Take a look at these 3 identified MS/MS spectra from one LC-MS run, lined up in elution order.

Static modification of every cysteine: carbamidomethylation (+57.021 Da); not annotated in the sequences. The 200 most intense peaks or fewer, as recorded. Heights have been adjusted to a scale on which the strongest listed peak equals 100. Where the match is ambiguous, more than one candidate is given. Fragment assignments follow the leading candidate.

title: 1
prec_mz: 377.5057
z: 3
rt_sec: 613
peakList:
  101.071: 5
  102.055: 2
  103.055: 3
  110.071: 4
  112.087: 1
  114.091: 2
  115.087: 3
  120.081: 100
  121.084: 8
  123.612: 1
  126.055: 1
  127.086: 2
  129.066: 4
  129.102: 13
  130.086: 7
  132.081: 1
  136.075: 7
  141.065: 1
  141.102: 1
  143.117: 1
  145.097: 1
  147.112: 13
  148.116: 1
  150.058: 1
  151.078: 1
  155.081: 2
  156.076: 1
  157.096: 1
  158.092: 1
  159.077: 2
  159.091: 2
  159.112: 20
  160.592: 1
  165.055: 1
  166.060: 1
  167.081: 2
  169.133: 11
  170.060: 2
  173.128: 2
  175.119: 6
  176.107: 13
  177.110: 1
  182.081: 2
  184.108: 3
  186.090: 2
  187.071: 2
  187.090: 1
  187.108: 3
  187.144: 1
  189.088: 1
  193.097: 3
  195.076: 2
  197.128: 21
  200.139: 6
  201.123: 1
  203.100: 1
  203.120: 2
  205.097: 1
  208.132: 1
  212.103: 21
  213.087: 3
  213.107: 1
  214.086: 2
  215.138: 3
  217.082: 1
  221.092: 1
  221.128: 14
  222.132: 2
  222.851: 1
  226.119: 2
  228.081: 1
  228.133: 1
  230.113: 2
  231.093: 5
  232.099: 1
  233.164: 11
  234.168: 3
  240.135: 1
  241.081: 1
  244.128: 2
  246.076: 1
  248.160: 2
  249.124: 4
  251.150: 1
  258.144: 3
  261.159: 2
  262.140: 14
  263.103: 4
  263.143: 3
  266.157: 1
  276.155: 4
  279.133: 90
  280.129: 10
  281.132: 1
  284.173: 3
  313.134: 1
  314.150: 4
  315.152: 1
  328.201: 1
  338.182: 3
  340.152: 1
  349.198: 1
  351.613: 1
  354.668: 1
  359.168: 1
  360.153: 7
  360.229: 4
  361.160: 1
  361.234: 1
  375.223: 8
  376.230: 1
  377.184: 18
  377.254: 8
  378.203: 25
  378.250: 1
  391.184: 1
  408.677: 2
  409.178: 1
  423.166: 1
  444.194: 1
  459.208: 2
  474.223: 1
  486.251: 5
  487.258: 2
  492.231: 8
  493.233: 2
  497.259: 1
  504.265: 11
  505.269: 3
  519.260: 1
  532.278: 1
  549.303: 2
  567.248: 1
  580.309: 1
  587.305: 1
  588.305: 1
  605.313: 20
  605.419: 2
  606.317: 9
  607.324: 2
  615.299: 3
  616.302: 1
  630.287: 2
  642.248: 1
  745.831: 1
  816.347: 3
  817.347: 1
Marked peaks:
147.11 y(1)
284.17 y(2)
630.29 y(4)
816.35 y(6)
408.68 y(6)++
444.19 y(7)++
187.11 b(2)
244.13 b(3)
129.10 y(1)-H2O
130.09 y(1)-NH3
226.12 b(3)-H2O
159.11 a(2)
102.06 immonium E
110.07 immonium H
159.09 immonium W
148.12 y(1) 13C
409.18 y(6)++ 13C
817.35 y(6) 13C
Likeliest peptide: SVGAGECWHK (90%)
Calculated mass: 1129.4975 Da | Share of listed intensity explained: 12% | Cleavages seen: 6 of 9 | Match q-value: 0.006

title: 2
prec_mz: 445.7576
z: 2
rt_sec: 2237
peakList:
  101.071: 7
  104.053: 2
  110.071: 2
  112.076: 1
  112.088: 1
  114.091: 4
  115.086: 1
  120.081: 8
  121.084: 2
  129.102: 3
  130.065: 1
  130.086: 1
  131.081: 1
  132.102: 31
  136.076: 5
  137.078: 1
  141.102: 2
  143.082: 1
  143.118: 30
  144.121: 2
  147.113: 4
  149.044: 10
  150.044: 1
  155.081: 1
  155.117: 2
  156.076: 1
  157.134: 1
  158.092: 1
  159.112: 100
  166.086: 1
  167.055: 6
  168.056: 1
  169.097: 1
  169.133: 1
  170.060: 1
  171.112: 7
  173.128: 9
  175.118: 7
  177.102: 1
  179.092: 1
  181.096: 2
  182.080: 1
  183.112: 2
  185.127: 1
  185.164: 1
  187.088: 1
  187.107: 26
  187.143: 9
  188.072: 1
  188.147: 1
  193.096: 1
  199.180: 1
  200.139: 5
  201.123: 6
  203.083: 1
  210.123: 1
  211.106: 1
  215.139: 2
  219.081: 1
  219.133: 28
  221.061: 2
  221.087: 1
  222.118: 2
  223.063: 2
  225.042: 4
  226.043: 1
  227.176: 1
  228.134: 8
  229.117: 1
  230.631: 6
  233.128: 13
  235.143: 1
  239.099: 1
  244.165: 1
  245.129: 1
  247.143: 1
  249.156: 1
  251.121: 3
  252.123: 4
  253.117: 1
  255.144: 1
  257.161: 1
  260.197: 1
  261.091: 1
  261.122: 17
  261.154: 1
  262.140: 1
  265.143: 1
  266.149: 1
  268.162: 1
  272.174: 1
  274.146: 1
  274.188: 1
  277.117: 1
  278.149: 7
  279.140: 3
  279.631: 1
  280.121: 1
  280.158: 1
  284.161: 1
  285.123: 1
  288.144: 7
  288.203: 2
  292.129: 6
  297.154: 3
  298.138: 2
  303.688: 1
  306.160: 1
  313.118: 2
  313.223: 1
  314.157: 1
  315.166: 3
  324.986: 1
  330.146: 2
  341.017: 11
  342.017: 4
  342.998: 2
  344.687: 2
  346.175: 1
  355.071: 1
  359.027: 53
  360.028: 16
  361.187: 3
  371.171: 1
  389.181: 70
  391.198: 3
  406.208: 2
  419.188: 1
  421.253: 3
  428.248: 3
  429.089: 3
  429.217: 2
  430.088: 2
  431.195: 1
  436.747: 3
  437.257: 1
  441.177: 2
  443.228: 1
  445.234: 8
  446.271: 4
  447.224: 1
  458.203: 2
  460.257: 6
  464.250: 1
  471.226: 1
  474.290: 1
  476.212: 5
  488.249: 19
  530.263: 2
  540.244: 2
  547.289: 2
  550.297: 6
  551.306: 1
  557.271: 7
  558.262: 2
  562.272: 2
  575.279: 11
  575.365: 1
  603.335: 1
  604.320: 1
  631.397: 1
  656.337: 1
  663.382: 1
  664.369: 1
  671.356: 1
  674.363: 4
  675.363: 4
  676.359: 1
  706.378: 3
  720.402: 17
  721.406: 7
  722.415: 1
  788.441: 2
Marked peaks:
175.12 y(1)
274.19 y(2)
421.25 y(3)
550.30 y(4)
663.38 y(5)
720.40 y(6)
171.11 b(2)
228.13 b(3)
158.09 y(1)-NH3
257.16 y(2)-NH3
210.12 b(3)-H2O
143.12 a(2)
200.14 a(3)
436.75 p-H2O++
112.09 immonium R-NH3
120.08 immonium F
121.08 immonium F 13C
144.12 a(2) 13C
551.31 y(4) 13C
721.41 y(6) 13C
722.42 y(6) 13C2
Likeliest peptide: GIGLEFVR (90%)
Calculated mass: 889.5022 Da | Share of listed intensity explained: 14% | Cleavages seen: 6 of 7 | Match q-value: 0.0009

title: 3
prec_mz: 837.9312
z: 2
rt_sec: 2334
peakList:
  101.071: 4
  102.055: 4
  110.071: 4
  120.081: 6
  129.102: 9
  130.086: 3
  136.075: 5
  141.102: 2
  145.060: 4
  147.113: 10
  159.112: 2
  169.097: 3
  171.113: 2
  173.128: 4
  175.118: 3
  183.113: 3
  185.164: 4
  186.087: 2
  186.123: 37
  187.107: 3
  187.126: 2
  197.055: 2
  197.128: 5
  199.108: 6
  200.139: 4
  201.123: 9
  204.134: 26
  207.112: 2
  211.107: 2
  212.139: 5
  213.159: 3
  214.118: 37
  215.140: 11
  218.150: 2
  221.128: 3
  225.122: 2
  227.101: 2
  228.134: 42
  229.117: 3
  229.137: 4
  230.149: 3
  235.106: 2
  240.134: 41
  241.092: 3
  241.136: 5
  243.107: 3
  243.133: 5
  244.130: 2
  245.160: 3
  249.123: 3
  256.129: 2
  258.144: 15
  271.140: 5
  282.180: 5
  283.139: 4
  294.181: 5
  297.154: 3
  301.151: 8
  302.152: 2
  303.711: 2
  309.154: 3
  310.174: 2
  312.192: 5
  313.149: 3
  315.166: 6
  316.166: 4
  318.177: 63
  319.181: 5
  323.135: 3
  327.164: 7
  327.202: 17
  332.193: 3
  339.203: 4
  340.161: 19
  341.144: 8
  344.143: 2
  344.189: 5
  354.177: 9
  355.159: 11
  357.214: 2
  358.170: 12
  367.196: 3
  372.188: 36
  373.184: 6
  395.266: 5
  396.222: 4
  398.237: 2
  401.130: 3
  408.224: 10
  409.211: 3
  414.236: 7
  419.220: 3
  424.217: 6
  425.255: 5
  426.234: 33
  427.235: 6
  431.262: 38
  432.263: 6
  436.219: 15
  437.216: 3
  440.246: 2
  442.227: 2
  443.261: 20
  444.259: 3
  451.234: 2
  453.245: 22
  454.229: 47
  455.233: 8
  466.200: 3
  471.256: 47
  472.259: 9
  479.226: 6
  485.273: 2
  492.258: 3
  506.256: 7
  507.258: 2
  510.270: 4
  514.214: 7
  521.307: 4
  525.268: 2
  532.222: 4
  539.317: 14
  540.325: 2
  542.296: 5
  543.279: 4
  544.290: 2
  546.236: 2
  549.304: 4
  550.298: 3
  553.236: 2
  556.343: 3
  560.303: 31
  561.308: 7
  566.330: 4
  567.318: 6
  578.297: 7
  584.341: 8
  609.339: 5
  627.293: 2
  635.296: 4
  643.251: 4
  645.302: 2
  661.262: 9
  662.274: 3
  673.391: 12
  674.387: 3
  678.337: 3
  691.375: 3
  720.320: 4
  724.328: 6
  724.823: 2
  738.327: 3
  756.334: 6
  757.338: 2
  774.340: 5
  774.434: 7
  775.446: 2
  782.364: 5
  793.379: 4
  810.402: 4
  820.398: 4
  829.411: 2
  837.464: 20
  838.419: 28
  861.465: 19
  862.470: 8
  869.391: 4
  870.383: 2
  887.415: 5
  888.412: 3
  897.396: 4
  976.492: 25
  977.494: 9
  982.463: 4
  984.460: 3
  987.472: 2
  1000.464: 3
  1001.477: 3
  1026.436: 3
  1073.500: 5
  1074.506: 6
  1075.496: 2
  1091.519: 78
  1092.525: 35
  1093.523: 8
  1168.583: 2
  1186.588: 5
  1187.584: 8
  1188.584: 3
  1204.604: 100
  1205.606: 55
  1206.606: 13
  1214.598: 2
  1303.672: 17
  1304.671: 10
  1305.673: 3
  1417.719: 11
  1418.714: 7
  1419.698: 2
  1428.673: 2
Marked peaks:
147.11 y(1)
204.13 y(2)
318.18 y(3)
431.26 y(4)
560.30 y(5)
673.39 y(6)
774.43 y(7)
861.47 y(8)
976.49 y(9)
1091.52 y(10)
1204.60 y(11)
1303.67 y(12)
1417.72 y(13)
145.06 b(2)
258.14 b(3)
372.19 b(4)
471.26 b(5)
584.34 b(6)
129.10 y(1)-H2O
130.09 y(1)-NH3
186.12 y(2)-H2O
187.11 y(2)-NH3
301.15 y(3)-NH3
414.24 y(4)-NH3
542.30 y(5)-H2O
543.28 y(5)-NH3
1073.50 y(10)-H2O
1186.59 y(11)-H2O
1187.58 y(11)-NH3
240.13 b(3)-H2O
354.18 b(4)-H2O
355.16 b(4)-NH3
453.25 b(5)-H2O
454.23 b(5)-NH3
566.33 b(6)-H2O
567.32 b(6)-NH3
984.46 b(10)-H2O
230.15 a(3)
443.26 a(5)
556.34 a(6)
829.41 p-NH3++
173.13 internal SI-CO
183.11 internal SI-H2O
185.16 internal VI-CO
197.13 internal TL-H2O
200.14 internal IN-CO
201.12 internal SI
213.16 internal VI
214.12 internal NV
215.14 internal TL
228.13 internal IN
229.12 internal ID
297.15 internal SIN-H2O
315.17 internal SIN
327.20 internal INV
344.14 internal IDD
442.23 internal NVID
102.06 immonium E
187.13 y(2)-H2O 13C
229.14 internal IN 13C
241.14 b(3)-H2O 13C
302.15 y(3)-NH3 13C
319.18 y(3) 13C
432.26 y(4) 13C
455.23 b(5)-NH3 13C
472.26 b(5) 13C
561.31 y(5) 13C
862.47 y(8) 13C
977.49 y(9) 13C
1074.51 y(10)-H2O 13C
1092.53 y(10) 13C
1093.52 y(10) 13C2
1188.58 y(11)-NH3 13C
1205.61 y(11) 13C
1206.61 y(11) 13C2
1304.67 y(12) 13C
1305.67 y(12) 13C2
1418.71 y(13) 13C
Likeliest peptide: GSINVIDDSTLEINGK (99%)
Calculated mass: 1673.8472 Da | Share of listed intensity explained: 68% | Cleavages seen: 14 of 15 | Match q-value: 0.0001
Probably co-isolated: EIETYHNLLEGGQEDFESSGAGK/3 at m/z 837.38, with b(2) 243.13, y(4) 332.19, y(6) 506.26, y(7) 635.30, y(8) 782.36, y(9) 897.40, y(10) 1026.44

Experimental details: The specimen is from Arabidopsis thaliana. The study looks for proteins that interact with QQS in Arabidopsis anthers at flower stages 12-15. Anthers from plants overexpressing tagged QQS (35S:QQS-Flag or 35S:QQS-GFP) and from wild type were immunoprecipitated with anti-FLAG or anti-GFP and analysed by MS. Wild type serves as the background control for each tag. The sample: material: anthers; time: flower stage 12-15; genotype: wild type; extract: anti-FLAG immunoprecipitation. The protein sample was treated with trypsin for digestion. Instrument: LTQ, HCD.